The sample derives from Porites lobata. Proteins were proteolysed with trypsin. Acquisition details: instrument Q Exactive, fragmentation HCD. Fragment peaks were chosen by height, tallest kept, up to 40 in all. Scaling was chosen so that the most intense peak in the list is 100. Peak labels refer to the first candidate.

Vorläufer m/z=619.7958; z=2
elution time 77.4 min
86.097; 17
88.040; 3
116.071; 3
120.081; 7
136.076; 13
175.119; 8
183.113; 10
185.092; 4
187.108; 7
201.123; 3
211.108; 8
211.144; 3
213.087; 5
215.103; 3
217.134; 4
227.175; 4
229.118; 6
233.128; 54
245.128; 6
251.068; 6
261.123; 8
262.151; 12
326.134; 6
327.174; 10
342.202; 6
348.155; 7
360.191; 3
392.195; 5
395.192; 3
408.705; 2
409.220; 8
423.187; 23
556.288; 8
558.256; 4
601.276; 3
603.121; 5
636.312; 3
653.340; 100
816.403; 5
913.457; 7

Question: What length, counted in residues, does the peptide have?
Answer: 10 residues in total.

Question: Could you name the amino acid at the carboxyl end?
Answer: R = arginine.

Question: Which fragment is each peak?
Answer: {"88.040": "immonium D", "120.081": "immonium F", "136.076": "immonium Y", "175.119": "y1", "183.113": "a2", "185.092": "internal-DP-CO", "187.108": "internal-VD-CO", "211.108": "b2", "213.087": "internal-DP", "215.103": "internal-VD", "217.134": "internal-PF-CO", "233.128": "internal-PY-CO", "245.128": "internal-PF", "261.123": "internal-PY", "262.151": "y2", "326.134": "b3", "327.174": "y5²⁺", "392.195": "y3-NH3", "395.192": "a4", "408.705": "y6²⁺", "409.220": "y3", "423.187": "b4", "556.288": "y4", "636.312": "y5-NH3", "653.340": "y5", "816.403": "y6", "913.457": "y7"}

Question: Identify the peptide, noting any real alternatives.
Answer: (-17.03)-QVDPYPFFSR (secure)

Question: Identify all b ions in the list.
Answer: b2, b3 and b4.